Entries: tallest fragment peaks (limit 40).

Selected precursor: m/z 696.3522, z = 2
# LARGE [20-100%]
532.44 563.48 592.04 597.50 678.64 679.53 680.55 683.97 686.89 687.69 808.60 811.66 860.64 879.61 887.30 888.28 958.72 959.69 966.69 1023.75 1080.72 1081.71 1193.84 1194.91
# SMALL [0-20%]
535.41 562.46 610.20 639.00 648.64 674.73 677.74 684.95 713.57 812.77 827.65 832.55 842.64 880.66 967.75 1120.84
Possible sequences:
- PTLGGSAEFPYPR (99%)
Calculated monoisotopic mass: 1390.6881 Da | Bond coverage: 9 of 12 | Measured neutral mass: 1390.690 Da | Order not fixed by the main ion series: P1-T2, P10-Y11, P12-R13
Assigned peaks:
y4	532.44
y11^2+	597.50
y5	679.53
y5 isotope	680.55
precursor-18^2+	687.69
b8	713.57
y6	808.60
b9-18	842.64
b9	860.64
y7	879.61
y7 isotope	880.66
y8	966.69
y8 isotope	967.75
y9	1023.75
y10	1080.72
y10 isotope	1081.71
b11	1120.84
y11	1193.84
y11 isotope	1194.91

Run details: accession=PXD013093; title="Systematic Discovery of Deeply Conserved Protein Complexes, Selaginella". The analysed material came from Selaginella moellendorffii. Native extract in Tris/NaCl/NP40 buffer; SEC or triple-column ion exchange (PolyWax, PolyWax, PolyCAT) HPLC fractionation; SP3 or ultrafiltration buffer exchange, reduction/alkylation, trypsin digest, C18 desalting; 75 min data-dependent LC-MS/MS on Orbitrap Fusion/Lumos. Experimental condition: run type: fraction series; material: green tissue; extract: native protein extract, size exclusion chromatography; fraction: SEC fraction 20. Proteins were proteolysed with trypsin. The instrument was Orbitrap Fusion Lumos. MS2 resolution: low (0.5 m/z tolerance).